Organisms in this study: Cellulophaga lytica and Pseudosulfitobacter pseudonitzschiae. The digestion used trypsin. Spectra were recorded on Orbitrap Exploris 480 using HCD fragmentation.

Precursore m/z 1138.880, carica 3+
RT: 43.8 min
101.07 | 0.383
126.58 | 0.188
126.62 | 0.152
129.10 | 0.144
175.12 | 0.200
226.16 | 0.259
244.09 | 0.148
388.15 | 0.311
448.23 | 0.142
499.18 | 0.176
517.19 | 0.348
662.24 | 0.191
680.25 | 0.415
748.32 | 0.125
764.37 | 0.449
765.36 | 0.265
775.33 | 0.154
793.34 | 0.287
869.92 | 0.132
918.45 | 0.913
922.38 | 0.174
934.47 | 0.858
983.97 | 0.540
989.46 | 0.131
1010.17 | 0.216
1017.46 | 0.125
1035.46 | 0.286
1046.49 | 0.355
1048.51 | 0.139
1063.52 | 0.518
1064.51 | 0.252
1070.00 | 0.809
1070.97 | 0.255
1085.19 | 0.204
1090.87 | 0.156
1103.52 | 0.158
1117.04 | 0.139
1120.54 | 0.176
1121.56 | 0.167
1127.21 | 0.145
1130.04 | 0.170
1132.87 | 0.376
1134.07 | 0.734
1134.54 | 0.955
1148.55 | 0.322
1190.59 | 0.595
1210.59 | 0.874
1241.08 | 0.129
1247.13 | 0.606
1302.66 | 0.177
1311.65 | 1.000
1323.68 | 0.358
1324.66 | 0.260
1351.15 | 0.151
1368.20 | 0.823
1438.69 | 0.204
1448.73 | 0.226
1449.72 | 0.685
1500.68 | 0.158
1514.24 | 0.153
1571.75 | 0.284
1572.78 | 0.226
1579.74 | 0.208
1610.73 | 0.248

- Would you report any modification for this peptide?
  Modifications to report: none.

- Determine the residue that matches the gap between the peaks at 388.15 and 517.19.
  The gap comes to 129.04. The residue that fits is glutamate (E), residue mass 129.04.

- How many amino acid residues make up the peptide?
  30 residues.

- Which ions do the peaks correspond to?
  1311.65  y23(2+)
918.45  y16(2+)
1210.59  y10
934.47  y8
1368.20  y24(2+)
1070.00  y19(2+)
1449.72  y25(2+)
1247.13  y22(2+)
1190.59  y21(2+)
983.97  y17(2+)
1063.52  y9
764.37  y6
680.25  b6
101.07  immonium Q
1132.87  precursor-18(3+)
1323.68  y11
1046.49  b19(2+)
517.19  b5
1148.55  b10
388.15  b4
793.34  b7
1035.46  b9
1571.75  y27(2+)
226.16  internal-PK
1610.73  y14
1579.74  b14
1438.69  y12
175.12  y1
662.24  b6-18
1302.66  y23-18(2+)
499.18  b5-18
922.38  b8
775.33  b7-18
1514.24  y26(2+)
244.09  internal-QD
448.23  y3
869.92  y15(2+)
1241.08  b22(2+)
1017.46  b9-18

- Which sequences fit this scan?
  GSQDEYIELLKGDMPKGDDIFEGINTTWSR
Confidence: 0.99
Could also be: none

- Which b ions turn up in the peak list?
  b4, b5, b6, b7, b8, b9, b10, b14, b19 and b22.